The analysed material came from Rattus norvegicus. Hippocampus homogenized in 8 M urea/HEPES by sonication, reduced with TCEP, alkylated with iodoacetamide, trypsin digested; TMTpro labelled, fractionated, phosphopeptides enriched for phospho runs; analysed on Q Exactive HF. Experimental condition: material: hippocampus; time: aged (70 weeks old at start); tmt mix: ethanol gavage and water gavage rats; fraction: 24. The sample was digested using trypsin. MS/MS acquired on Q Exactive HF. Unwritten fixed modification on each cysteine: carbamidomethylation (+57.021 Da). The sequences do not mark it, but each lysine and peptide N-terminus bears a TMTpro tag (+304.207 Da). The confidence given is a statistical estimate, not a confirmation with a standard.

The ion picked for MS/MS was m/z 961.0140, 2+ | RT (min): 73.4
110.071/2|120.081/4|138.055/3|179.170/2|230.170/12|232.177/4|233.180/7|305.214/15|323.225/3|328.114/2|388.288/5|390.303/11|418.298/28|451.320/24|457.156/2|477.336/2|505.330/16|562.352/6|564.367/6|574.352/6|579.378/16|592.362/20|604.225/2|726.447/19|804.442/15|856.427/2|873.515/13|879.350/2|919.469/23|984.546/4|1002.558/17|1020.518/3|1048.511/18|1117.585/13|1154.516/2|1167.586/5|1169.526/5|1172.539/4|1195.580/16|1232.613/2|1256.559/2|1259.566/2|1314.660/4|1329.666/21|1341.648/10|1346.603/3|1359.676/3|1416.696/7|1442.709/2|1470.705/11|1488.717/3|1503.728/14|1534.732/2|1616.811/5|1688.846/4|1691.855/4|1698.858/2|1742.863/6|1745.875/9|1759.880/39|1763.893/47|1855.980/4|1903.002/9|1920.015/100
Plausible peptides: {"LSSPDDEFFQK": "firm, 99%"}
Molecular formula: C75[13C]14H135N15[15N]4O27
Theoretical neutral mass: 1920.0126 Da
Protein's organism: Rattus norvegicus
Assignments: immonium F 120.081 | tag ion 305.214 | internal-PDD 328.114 | a1 390.303 | b1 418.298 | y1 451.320 | internal-PDDE 457.156 | a2 477.336 | b2 505.330 | y2-NH3 562.352 | a3 564.367 | b3-H2O 574.352 | y2 579.378 | b3 592.362 | internal-PDDEF 604.225 | y3 726.447 | b5 804.442 | y4 873.515 | b6 919.469 | y5-H2O 984.546 | y5 1002.558 | a7 1020.518 | b7 1048.511 | y6 1117.585 | a8 1167.586 | b8 1195.580 | y7 1232.613 | y8 1329.666 | y9 1416.696 | a10 1442.709 | b10 1470.705 | y10 1503.728